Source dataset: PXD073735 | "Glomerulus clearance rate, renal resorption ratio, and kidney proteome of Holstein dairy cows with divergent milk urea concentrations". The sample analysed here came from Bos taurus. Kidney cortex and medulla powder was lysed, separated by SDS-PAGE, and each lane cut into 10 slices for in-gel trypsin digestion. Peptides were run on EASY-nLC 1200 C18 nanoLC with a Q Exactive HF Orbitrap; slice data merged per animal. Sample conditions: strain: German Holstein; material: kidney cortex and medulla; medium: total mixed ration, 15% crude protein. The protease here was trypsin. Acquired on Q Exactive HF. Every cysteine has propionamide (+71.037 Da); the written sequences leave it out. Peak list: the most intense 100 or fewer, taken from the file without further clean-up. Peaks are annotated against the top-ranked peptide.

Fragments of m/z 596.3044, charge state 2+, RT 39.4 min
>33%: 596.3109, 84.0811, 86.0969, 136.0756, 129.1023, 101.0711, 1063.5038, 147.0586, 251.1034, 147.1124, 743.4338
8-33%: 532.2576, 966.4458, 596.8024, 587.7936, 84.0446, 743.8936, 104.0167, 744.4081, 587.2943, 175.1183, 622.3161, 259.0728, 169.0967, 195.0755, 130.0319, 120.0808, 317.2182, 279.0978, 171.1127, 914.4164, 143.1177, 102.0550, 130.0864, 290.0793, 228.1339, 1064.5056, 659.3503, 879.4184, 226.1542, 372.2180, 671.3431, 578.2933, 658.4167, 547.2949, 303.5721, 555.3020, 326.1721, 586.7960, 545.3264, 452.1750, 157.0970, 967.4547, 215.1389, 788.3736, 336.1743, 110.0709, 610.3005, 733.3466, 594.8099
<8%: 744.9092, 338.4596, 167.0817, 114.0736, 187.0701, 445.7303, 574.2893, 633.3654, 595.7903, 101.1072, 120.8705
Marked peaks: y1 175.1183, y7 879.4184, y8 966.4458, y9 1063.5038, y9^2+ 532.2576, b2 226.1542, a1 101.1072, precursor-H2O^2+ 587.2943, precursor-NH3^2+ 587.7936, imm E-H2O 84.0446, imm K-NH3 84.0811, imm L/I 86.0969, imm E 102.0550, imm F 120.0808, y8 isotope 967.4547, y9 isotope 1064.5056
Suggested sequence: KPSDEEFALR
Confidence: high, 90%
Modified residues: none; Molecular formula: C52H82N14O18; Theoretical neutral mass: 1190.5932 Da; Bond coverage: 4 of 9; From protein: Rho guanine nucleotide exchange factor 7 (ARHGEF7, F1MBM9); Protein's organism: Bos taurus; Observed mass: 1190.594 Da